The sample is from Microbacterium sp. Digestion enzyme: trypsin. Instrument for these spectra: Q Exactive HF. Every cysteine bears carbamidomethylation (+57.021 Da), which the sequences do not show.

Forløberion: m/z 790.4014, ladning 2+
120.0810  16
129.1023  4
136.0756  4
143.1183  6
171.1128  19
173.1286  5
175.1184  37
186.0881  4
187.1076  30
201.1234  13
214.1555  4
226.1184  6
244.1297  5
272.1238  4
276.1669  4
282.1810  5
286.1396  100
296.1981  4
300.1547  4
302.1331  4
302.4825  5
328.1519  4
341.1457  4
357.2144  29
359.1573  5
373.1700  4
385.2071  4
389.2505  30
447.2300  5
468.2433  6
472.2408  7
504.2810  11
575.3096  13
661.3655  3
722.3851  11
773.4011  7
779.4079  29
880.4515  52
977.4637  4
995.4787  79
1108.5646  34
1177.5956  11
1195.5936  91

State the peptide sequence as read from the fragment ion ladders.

With m/z 790.4014 and charge 2+, the precursor has a neutral mass of 1578.788 Da.

The y series goes from the C-terminus, and its starting value is water plus a proton (19.018):
y1 175.1184: +156.1006 = R
y2 276.1669: +101.0485 = T
y3 389.2505: +113.0836 = L/I
y4 504.2810: +115.0305 = D
y5 575.3096: +71.0286 = A
y6 722.3851: +147.0755 = F
y7 779.4079: +57.0228 = G
y8 880.4515: +101.0436 = T
y9 995.4787: +115.0272 = D
y10 1108.5646: +113.0859 = L/I
y11 1195.5936: +87.0290 = S
Gap between the last y ion and the whole peptide (MH+): 384.20 = residues not identified by this step

b series from the N-terminal end, starting value H+ (1.007):
b2 171.1128: +170.1055 = a gap that could be A + V, or G + L/I
b3 286.1396: +115.0268 = D
b4 385.2071: +99.0675 = V
b5 472.2408: +87.0337 = S

Result: (170.1055 Da)DVSLDTGFADLTR, incomplete where a mass is shown. Read L as L or I.

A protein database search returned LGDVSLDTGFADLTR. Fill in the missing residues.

170.1055 Da is LG, whose residues add up to 170.106.
Calculated mass 1578.789 Da; observed 1578.788 Da.

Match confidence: firm, 99%
Labelled peaks: 120.08 = imm. F, 143.12 = a2, 171.11 = b2, 173.13 = internal SL-CO, 175.12 = y1, 187.11 = internal VS, 201.12 = internal SL, 272.12 = internal GDV, 276.17 = y2, 286.14 = b3, 300.15 = internal ADL, 302.13 = internal DVS, 357.21 = a4, 359.16 = internal GDVS, 385.21 = b4, 389.25 = y3, 472.24 = b5, 504.28 = y4, 575.31 = y5, 722.39 = y6, 779.41 = y7, 880.45 = y8, 977.46 = y9-H2O, 995.48 = y9, 1108.56 = y10, 1177.60 = y11-H2O, 1195.59 = y11